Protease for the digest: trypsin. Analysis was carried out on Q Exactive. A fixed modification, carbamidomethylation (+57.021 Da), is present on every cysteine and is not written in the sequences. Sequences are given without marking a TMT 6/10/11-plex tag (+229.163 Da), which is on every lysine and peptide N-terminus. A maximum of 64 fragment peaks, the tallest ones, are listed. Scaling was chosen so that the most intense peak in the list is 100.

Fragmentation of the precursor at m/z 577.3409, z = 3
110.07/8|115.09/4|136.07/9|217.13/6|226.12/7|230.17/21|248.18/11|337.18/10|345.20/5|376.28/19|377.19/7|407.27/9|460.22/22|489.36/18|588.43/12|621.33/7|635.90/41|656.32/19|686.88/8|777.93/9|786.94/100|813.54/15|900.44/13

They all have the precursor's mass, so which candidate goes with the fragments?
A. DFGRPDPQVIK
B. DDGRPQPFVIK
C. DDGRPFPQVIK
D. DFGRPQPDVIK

Candidate C, DDGRPFPQVIK. Totals of matched b and y ions: 7 for A, 8 for B, 10 for C and 5 for D.

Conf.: 99%
Labelled peaks: 635.90 = y9(2+), 460.22 = b2, 230.17 = cleaved tag, 376.28 = y1, 656.32 = b4-NH3, 489.36 = y2, 813.54 = y5, 900.44 = b6-NH3, 588.43 = y3, 337.18 = b4(2+), 407.27 = y5(2+), 226.12 = PQ internal, 377.19 = b5-NH3(2+), 621.33 = b9(2+), 345.20 = b1